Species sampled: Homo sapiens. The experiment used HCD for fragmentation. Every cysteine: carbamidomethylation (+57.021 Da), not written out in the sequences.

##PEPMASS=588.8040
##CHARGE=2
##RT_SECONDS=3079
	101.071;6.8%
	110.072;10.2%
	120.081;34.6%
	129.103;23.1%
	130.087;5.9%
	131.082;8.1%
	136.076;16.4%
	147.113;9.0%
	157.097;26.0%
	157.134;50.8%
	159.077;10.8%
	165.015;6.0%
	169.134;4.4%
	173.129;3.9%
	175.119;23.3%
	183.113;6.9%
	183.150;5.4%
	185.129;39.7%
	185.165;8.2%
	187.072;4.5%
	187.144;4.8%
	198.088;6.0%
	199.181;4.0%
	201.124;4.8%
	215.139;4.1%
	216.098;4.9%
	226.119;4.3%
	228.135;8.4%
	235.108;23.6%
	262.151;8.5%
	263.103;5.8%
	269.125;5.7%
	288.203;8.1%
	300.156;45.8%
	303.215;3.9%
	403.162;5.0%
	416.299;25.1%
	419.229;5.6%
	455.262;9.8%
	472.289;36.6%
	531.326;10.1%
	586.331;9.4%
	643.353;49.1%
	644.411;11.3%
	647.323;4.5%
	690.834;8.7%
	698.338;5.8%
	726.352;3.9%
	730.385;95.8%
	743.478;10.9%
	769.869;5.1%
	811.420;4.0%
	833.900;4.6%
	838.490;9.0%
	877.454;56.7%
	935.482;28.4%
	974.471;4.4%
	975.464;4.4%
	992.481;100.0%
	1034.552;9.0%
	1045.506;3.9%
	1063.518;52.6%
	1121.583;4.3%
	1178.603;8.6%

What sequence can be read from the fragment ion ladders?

The precursor is at m/z 588.8040, its charge is 2+, and its neutral mass is 1175.593 Da.

The y ions, taken from the C-terminus, build up from water plus a proton (19.018):
y1 175.119: +156.101 = R
y2 262.151: +87.032 = S
y4 472.289: +210.138 = a gap that could be L/I + P
y5 586.331: +114.042 = N
y6 643.353: +57.022 = G
y7 730.385: +87.032 = S
y8 877.454: +147.069 = F
y9 992.481: +115.027 = D
y10 1063.518: +71.037 = A
From the last y ion to the whole peptide (MH+): 113.08 = L/I

b series, read from the N-terminus, beginning at a proton (1.007):
b2 185.129: +184.122 = a gap that could be A + L/I
b3 300.156: +115.027 = D

That gives LADFSGN[210.138]SR; these steps do not settle the rest. Leu and Ile weigh the same, so both are written L.

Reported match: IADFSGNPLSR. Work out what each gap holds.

210.138 Da is PL, whose residues add up to 210.137.
The peptide's calculated mass is 1175.593 Da.

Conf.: 99%
Matched peaks: y1 (175.119) | y2 (262.151) | y4 (472.289) | y5 (586.331) | y6 (643.353) | y7 (730.385) | y8 (877.454) | y9 (992.481) | y10 (1063.518) | b2 (185.129) | b3 (300.156) | y4-17 (455.262) | y9-18 (974.471) | y10-18 (1045.506) | a2 (157.134) | internal-AD-28 (159.077) | internal-LS-28 (173.129) | internal-LS-18 (183.113) | internal-AD (187.072) | internal-LS (201.124) | internal-FS (235.108) | internal-DF (263.103) | internal-GNP (269.125) | F immonium (120.081)